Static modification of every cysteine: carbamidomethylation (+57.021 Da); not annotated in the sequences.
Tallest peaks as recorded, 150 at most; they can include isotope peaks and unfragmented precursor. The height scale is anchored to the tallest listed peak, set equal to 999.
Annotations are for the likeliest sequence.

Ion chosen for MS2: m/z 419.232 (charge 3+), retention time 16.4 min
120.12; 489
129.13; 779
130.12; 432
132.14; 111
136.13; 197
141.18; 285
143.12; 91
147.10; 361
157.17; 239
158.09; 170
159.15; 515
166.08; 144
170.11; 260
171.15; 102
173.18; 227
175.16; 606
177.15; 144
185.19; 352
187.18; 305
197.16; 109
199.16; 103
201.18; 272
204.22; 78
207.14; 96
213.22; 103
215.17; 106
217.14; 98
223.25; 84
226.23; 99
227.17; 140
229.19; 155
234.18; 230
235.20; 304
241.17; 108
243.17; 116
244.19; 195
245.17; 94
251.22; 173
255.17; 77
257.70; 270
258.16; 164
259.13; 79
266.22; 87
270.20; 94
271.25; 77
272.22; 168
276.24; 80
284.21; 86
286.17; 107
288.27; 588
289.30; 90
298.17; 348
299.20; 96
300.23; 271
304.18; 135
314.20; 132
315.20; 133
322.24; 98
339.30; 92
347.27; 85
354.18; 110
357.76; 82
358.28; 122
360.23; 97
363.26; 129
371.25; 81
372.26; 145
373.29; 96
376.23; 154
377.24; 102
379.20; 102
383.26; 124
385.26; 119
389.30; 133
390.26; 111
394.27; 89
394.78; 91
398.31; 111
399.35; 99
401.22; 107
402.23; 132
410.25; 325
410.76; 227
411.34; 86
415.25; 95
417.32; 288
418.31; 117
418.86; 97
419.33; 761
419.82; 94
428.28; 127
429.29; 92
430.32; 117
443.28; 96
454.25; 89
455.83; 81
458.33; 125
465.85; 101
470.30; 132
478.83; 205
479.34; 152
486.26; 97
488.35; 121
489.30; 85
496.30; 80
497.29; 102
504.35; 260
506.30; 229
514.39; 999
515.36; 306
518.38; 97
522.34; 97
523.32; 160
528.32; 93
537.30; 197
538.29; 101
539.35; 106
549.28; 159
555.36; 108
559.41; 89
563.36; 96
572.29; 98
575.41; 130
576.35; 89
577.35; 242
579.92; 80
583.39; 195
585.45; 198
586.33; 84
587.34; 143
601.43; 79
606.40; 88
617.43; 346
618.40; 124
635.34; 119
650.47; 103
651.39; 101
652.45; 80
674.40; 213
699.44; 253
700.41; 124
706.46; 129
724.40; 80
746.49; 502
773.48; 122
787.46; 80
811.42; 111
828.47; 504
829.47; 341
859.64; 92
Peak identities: 175.16 = y1 | 288.27 = y2 | 514.39 = y4 | 585.45 = y5 | 699.44 = y6 | 828.47 = y7 | 478.83 = y8²⁺ | 300.23 = b2 | 428.28 = b3 | 496.30 = y4-H2O | 539.35 = b4-H2O | 272.22 = a2 | 159.15 = W immonium | 515.36 = y4 13C | 586.33 = y5 13C | 700.41 = y6 13C | 829.47 = y7 13C
ID: LWKENAPELR, 0.99
Modifications: none; Molecular formula: C57H90N16O16; Share of listed intensity explained: 21%; Backbone bonds with an ion: 7 of 9; Protein match: 50S ribosomal protein L15e (Nmar_1254, A9A1H1); Species: Nitrosopumilus maritimus; Observed mass: 1254.674 Da; Residues whose order the peaks leave open: L1-W2, P7-E8

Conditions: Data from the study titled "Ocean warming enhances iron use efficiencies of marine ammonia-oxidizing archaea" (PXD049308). The sample is from Nitrosopumilus maritimus SCM1. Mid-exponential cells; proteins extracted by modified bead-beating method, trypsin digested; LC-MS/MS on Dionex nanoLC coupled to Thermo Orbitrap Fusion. Recorded for this sample: strain: SCM1; material: whole cells; medium: trace metal clean medium with 1 mM ammonia. Proteins were cut into peptides with trypsin. MS/MS acquired on Orbitrap Fusion. Expect fragment mass errors of up to 0.5 m/z.